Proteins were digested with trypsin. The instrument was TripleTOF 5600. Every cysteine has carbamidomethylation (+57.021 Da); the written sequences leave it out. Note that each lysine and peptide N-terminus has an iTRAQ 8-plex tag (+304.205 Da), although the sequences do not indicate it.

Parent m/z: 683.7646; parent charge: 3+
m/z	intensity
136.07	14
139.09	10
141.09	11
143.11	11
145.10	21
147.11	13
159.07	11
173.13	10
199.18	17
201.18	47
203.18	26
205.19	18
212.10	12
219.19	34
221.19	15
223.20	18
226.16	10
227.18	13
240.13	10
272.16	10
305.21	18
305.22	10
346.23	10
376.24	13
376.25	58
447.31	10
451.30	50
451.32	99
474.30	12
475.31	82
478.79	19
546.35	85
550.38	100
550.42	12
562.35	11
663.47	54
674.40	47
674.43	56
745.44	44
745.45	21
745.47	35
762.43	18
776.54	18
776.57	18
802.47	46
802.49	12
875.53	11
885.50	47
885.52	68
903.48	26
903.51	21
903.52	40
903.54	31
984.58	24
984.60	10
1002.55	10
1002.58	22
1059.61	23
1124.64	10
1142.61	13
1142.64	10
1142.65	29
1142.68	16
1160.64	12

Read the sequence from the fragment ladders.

Precursor at m/z 683.7646 and 3+, hence neutral mass 2048.272 Da.

y ions in order from the C-terminus, measured from water plus a proton (19.018):
y1 451.32: +432.30 = K(+304.21)
y2 550.38: +99.06 = V
y3 663.47: +113.09 = L/I
y4 776.57: +113.10 = L/I
Gap between the last y ion and the whole peptide (MH+): 1272.71 = an unresolved gap

b series, N-terminal residue first, counted from a proton (1.007):
b1 376.25: +375.24 = A with the terminal +304.21
b2 475.31: +99.06 = V
b3 546.35: +71.04 = A
b5 745.45: +199.10 = a gap that may be A + Q (this step gives no order)
b6 802.47: +57.02 = G
b7 903.52: +101.05 = T
b8 1002.58: +99.06 = V
b9 1059.61: +57.03 = G
b10 1160.64: +101.03 = T

From b 1160.64, y 776.57 and the neutral mass: 113.08 = L/I

That gives AVA<199.10>GTVGTLLLVK; these steps do not settle the rest. Mass does not tell L from I, so L stands for either.

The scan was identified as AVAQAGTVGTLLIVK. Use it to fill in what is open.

Gap 199.10 -> QA (199.096)
Peptide mass: 2048.282 Da (calculated).

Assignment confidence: 99%
Ion assignments: 451.32 y1 +K, 550.38 y2 +V, 663.47 y3 +I, 776.57 y4 +L, 376.25 b1 +A, 475.31 b2 +V, 546.35 b3 +A, 745.45 b5 +QA, 802.47 b6 +G, 903.52 b7 +T, 1002.58 b8 +V, 1059.61 b9 +G, 1160.64 b10 +T, 885.50 b7-H2O, 984.58 b8-H2O, 1142.65 b10-H2O, 875.53 a7, 159.07 int GT, 199.18 int LL-CO, 227.18 int LL, 272.16 int GTL